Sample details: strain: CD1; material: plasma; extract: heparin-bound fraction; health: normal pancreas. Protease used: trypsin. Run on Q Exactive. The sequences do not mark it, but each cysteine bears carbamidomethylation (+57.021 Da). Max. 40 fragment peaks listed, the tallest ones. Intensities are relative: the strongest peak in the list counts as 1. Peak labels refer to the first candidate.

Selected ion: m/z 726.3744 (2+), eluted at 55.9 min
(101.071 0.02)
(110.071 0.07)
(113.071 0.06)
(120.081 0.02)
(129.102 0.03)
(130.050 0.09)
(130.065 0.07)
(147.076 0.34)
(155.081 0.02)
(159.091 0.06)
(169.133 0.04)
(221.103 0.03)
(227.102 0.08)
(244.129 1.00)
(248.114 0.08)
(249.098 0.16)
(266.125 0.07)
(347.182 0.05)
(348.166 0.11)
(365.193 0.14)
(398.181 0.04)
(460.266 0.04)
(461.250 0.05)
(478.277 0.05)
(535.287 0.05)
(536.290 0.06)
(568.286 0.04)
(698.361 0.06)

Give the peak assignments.
147.08	y1 +Q
244.13	y2 +P
266.13	b2 +QH
365.19	b3 +V
478.28	b4 +I
698.36	b6 +YG
130.05	y1-17
227.10	y2-17
248.11	b2-18
249.10	b2-17
347.18	b3-18
348.17	b3-17
460.27	b4-18
461.25	b4-17
101.07	a1
155.08	int GP
398.18	int PWN
110.07	immonium H
159.09	immonium W

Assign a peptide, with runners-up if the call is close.
1. QHVIYGPWNLPQ	99%

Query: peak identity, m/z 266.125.
The identity of the m/z 266.125 peak is b2: the first 2 residues (QH), charge 1+.

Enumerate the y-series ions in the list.
y1 and y2.

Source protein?
Extracellular matrix protein 1 (Ecm1, Q61508), residues 205 to 216 (not unique: other genes encoding it, 2).